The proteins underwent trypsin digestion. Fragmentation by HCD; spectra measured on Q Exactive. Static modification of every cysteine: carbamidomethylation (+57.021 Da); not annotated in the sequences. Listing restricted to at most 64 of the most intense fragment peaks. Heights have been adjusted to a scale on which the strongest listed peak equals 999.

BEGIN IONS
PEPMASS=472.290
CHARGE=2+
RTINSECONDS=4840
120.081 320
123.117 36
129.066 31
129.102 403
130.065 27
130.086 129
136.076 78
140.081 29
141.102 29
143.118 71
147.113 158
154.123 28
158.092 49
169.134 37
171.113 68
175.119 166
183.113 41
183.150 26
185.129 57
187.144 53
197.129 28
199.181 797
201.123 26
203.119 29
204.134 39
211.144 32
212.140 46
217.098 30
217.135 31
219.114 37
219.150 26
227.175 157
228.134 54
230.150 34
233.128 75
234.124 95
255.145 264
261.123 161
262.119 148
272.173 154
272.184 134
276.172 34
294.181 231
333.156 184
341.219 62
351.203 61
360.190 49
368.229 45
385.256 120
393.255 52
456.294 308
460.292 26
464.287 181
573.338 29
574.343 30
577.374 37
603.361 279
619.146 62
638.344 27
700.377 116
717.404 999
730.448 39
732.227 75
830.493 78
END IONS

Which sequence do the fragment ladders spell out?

Taking the precursor at m/z 472.290 with its charge of 2+, we get a neutral mass of 942.565 Da.

y series, C-terminal residue first, counted from water plus a proton (19.018):
y1 175.119: +156.101 = R
y2 272.173: +97.054 = P
y3 385.256: +113.083 = L/I
y4 456.294: +71.038 = A
y5 603.361: +147.067 = F
y6 717.404: +114.043 = N
y7 830.493: +113.089 = L/I
Mass difference, last y ion to MH+: 113.08 = L/I

b ladder, starting at 1.007 for a proton, read from the N-terminus:
b2 227.175: +226.168 = perhaps L/I + L/I
b3 341.219: +114.044 = N

This spectrum was matched to LINFALPR, which has a computed mass of 942.565 Da. The ladders do not distinguish L from I.

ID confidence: 99%
Interpreted peaks: y1+ +R at 175.119 | y2+ +P at 272.173 | y3+ +L at 385.256 | y4+ +A at 456.294 | y5+ +F at 603.361 | y6+ +N at 717.404 | y7+ +I at 830.493 | b2+ +LI at 227.175 | b3+ +N at 341.219 | y1-NH3+ at 158.092 | y2-NH3+ at 255.145 | y3-NH3+ at 368.229 | y6-NH3+ at 700.377 | a2+ at 199.181 | internal LP-CO at 183.150 | internal AL at 185.129 | internal LP at 211.144 | internal FA at 219.114 | internal IN at 228.134 | internal NF-CO at 234.124 | internal NF at 262.119 | internal NFA at 333.156 | F immonium at 120.081